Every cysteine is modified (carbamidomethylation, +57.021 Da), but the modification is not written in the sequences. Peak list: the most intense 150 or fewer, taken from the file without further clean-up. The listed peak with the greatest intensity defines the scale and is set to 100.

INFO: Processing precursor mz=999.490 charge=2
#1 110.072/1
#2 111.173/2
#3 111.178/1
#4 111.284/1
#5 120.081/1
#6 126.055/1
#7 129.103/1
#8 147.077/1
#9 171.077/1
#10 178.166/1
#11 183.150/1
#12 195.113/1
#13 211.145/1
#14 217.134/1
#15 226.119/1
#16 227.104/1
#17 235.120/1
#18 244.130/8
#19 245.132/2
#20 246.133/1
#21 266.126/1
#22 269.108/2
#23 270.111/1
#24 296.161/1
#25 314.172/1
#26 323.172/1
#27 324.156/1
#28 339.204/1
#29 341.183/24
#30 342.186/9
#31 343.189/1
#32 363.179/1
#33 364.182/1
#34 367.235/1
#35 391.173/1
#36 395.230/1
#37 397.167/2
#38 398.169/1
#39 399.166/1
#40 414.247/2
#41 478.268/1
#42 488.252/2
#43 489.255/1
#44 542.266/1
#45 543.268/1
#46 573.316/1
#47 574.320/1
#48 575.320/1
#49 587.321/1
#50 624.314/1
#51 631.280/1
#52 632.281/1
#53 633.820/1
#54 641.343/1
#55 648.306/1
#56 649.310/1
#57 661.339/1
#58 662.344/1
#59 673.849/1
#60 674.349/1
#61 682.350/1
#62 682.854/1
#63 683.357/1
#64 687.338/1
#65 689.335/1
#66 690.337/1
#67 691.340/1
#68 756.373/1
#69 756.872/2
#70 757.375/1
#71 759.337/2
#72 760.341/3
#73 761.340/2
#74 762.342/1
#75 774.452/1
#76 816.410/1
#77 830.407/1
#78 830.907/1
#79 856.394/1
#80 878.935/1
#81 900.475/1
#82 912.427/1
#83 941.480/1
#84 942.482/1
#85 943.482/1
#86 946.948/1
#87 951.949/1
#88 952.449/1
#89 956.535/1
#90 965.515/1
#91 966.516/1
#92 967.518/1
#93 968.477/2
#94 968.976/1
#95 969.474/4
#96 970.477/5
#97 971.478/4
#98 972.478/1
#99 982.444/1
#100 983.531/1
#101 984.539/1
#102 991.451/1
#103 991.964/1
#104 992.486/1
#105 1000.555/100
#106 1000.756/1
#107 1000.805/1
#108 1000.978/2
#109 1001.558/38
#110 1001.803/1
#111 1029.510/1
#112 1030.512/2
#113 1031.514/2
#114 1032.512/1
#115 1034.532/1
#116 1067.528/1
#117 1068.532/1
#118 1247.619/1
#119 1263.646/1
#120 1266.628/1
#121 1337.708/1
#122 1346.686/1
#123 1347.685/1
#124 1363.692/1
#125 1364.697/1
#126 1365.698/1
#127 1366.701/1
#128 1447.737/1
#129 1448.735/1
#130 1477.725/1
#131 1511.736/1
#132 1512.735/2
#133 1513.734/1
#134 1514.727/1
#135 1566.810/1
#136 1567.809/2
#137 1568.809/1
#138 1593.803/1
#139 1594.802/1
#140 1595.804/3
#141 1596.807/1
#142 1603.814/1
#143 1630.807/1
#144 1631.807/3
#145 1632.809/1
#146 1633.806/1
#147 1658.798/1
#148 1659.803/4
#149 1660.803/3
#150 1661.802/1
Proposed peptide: MHQPHQPLPPTVM[Oxidation]FPPQ
Estimated probability: 99%
Modified residues: oxidation on M13
Chemical formula: C91H136N24O23S2
Theoretical neutral mass: 1996.9652 Da
Share of listed intensity explained: 27%
Protein: Beta-casein (CSN2, P02666)
Location: 159-175
Protein's organism: Bos taurus
Measured neutral mass: 1996.965 Da
Stretches of unproven order: M1-H2, P4-H5, P9-V12
Matched peaks:
ion	m/z
Imm-H	110.07
Imm-F	120.08
y1	147.08
int. PL-CO	183.15
int. PP	195.11
int. PL	211.15
int. FP-CO	217.13
y2-H2O	226.12
y2-NH3	227.10
int. PH	235.12
y2	244.13
int. FP	245.13
int. FP 13C	246.13
int. HQ	266.13
b2	269.11
b2 13C	270.11
int. PPT	296.16
y3-H2O	323.17
y3-NH3	324.16
int. QPL	339.20
y3	341.18
y3 13C	342.19
y3 13C2	343.19
int. HQP	363.18
int. HQP 13C	364.18
int. PPTV	395.23
b3	397.17
b3 13C	398.17
y4	488.25
y4 13C	489.26
int. PPTVM[Oxidation]	542.27
int. PPTVM[Oxidation] 13C	543.27
int. PHQPL	573.32
int. PHQPL 13C	574.32
int. PHQPL 13C2	575.32
b5	631.28
b5 13C	632.28
b12^2	682.35
b12^2 13C	682.85
b12^2 13C2	683.36
int. PPTVM[Oxidation]F	689.34
int. PPTVM[Oxidation]F 13C	690.34
int. PPTVM[Oxidation]F 13C2	691.34
b6	759.34
b7	856.39
a8	941.48
b8-NH3	952.45
y9-CH4SO	965.52
y9-CH4SO 13C	966.52
y9-CH4SO 13C2	967.52
b8	969.47
y9	1029.51
b12	1363.69
b14-CH4SO	1593.80

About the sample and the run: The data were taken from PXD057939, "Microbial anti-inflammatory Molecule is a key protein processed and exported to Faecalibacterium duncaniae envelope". Sample origin: Faecalibacterium duncaniae. Experimental condition: strain: A2-165; medium: BHIS-GAC (brain heart infusion, yeast extract, glucose, acetate, cysteine); material: culture supernatant; extract: Oasis HLB solid-phase extraction, 10 kDa filtrate (peptides); time: 25 h (late stationary phase). Was there a digestion step? No, the peptides were measured without protease treatment. Spectra from Orbitrap Fusion Lumos, fragmentation method HCD.